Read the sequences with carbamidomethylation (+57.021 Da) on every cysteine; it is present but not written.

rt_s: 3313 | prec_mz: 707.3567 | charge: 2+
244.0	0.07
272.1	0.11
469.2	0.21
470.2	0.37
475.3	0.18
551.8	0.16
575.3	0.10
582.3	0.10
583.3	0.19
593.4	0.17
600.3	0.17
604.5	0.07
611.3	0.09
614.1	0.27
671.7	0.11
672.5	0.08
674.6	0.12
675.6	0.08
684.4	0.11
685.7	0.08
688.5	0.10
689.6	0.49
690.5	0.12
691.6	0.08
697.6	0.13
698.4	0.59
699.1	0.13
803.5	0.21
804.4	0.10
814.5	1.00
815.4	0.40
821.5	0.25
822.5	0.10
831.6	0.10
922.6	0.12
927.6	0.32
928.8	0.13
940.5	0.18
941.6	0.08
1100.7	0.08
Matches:
1. QDAGDLPLETQAR | 0.99
Modifications: none
Formula: C58H96N18O23
Precursor mass error: +6.6 ppm
Matched intensity: 48%
Backbone bonds with an ion: 4 of 12
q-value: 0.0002
Order taken from the database: Q1-D2, A3-D5, P7-E9, T10-R13
Fragment annotation:
mz,ion
244.0,b2
469.2,b5-H2O
470.2,b5-NH3
475.3,y4
582.3,b6-H2O
583.3,b6-NH3
600.3,b6
698.4,parent-H2O^2
814.5,y7
815.4,y7 13C
927.6,y8

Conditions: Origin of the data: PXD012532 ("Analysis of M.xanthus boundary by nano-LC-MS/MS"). The biological material was derived from Myxococcus xanthus DK 1622. Colony cells at interaction zone scraped from CTT agar, sonicated in PBS, reduced/alkylated, filter desalted, trypsin in-solution digest, ZipTip C18; nano-LC C18 (Reprosil) 120 min gradient, LTQ Orbitrap Velos Pro, DDA top10 CID. Experimental condition: strain: DK1622; material: colony cells from interaction zone; medium: CTT agar (1.5%); pairing: wild type with wild type (non-boundary); genotype: wild type. Digested with trypsin. Which instrument and fragmentation? LTQ Orbitrap Velos and CID. Fragment m/z values are accurate only to about 0.5.